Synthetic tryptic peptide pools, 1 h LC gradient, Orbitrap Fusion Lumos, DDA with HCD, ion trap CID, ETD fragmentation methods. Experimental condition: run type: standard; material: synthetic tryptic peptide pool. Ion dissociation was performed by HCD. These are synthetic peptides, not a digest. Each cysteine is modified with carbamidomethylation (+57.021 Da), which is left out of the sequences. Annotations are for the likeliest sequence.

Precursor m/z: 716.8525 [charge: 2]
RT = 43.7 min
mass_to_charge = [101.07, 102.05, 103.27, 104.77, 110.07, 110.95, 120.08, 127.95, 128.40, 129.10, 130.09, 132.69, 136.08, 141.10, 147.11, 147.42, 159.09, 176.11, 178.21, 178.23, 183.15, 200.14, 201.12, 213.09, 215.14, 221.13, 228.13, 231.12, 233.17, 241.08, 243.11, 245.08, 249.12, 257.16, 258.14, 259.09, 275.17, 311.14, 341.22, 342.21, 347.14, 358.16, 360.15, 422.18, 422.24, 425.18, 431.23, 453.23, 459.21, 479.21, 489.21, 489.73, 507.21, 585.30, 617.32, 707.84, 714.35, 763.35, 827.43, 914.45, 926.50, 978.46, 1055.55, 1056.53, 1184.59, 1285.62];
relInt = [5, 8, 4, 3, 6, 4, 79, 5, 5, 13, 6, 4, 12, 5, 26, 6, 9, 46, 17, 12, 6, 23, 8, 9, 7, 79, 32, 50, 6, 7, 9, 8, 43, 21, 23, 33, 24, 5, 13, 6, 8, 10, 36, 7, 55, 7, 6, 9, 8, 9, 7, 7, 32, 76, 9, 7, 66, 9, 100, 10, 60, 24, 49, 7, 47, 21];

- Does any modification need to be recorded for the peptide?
  None to report.

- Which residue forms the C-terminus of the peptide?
  K = lysine.

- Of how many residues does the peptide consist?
  Number of residues: 11.

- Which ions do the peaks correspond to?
  Imm-Q 101.07, Imm-E 102.05, Imm-F 120.08, y1-H2O+ 129.10, y1-NH3+ 130.09, Imm-Y 136.08, y1+ 147.11, a2+ 221.13, b2-H2O+ 231.12, internal EE-H2O 241.08, b2+ 249.12, y2-H2O+ 257.16, y2-NH3+ 258.14, internal EE 259.09, y2+ 275.17, internal YF 311.14, internal EEV 358.16, b3-H2O+ 360.15, y3+ 422.24, internal TEEV 459.21, a4+ 479.21, b4+ 507.21, y4+ 585.30, y5+ 714.35, y6+ 827.43, y7+ 926.50, y8+ 1055.55, y9+ 1184.59, y10+ 1285.62

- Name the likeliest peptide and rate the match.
  FTEEVIEYFQK, 0.99

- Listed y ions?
  y1, y2, y3, y4, y5, y6, y7, y8, y9 and y10.